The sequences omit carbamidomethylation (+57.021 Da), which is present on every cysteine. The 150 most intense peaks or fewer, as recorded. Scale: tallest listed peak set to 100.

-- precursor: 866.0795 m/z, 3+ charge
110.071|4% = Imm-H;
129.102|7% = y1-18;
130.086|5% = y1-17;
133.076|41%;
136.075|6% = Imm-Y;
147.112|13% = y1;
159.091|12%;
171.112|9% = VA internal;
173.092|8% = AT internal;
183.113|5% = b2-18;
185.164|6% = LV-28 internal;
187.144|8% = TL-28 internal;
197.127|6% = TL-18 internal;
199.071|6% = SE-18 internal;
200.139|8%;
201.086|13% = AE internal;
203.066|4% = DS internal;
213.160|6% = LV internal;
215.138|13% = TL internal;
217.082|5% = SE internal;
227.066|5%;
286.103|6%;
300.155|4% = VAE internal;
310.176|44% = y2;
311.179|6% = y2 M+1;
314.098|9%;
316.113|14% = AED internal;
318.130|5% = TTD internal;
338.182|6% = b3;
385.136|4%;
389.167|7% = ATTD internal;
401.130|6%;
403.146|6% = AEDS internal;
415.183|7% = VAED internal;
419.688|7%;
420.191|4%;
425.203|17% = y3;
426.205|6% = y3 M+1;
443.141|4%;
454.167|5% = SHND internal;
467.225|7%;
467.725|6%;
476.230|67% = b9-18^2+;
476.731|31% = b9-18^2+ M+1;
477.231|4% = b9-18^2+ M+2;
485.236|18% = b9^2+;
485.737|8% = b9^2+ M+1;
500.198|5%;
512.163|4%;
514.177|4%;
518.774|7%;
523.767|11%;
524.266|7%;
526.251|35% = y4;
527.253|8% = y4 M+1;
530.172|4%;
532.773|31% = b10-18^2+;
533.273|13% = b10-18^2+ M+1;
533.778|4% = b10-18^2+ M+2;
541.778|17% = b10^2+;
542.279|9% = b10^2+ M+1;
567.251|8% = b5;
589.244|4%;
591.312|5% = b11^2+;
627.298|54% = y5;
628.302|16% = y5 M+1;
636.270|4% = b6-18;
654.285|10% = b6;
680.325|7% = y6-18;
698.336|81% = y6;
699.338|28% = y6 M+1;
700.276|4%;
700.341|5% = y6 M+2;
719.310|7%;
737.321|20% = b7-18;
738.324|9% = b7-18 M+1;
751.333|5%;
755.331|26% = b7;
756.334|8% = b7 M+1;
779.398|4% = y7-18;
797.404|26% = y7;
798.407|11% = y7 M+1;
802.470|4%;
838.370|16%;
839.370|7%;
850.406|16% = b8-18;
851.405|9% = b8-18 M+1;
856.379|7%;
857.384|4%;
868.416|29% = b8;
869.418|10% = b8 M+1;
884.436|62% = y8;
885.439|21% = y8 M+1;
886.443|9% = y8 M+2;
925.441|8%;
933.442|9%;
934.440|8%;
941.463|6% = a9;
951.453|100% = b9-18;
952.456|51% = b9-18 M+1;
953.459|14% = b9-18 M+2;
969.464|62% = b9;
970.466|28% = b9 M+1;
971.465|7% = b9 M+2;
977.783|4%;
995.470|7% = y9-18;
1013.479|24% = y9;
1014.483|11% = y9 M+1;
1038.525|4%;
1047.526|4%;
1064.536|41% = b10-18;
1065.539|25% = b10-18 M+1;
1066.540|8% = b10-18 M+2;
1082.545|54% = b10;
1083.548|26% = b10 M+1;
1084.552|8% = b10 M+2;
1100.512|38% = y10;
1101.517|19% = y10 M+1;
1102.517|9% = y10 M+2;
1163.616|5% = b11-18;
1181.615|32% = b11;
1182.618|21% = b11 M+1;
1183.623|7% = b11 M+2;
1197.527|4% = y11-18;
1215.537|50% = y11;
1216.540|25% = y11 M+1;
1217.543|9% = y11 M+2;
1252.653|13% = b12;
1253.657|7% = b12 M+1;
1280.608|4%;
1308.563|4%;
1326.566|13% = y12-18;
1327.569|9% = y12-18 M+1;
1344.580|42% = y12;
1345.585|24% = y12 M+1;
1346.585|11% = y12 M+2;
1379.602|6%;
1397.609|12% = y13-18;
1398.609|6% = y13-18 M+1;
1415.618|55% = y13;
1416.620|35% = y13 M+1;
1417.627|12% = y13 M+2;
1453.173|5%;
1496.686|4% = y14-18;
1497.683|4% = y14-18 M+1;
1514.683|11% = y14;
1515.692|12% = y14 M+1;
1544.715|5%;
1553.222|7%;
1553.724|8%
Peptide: ISHNDSTLTLVAEDSESVATTDYK (very high, 99%)
Modified residues: none
Formula: C109H174N28O45
Monoisotopic mass: 2595.2188 Da
Share of listed intensity explained: 87%
Bond coverage: 20 of 23
Protein match: RNA polymerase sigma-70 factor (CUB97_03830, A0A2M8M8D3)
Location: 83-106
Protein's organism: Prevotella intermedia

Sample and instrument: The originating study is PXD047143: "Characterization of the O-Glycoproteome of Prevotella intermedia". The sample originates from Prevotella intermedia ATCC 25611 = DSM 20706. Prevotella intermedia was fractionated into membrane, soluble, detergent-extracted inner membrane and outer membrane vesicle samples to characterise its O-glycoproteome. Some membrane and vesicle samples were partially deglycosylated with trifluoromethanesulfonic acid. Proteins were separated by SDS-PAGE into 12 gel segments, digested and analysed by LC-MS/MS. Sample details: strain: ATCC 25611. Proteins were digested with trypsin. Run on Orbitrap Fusion Lumos.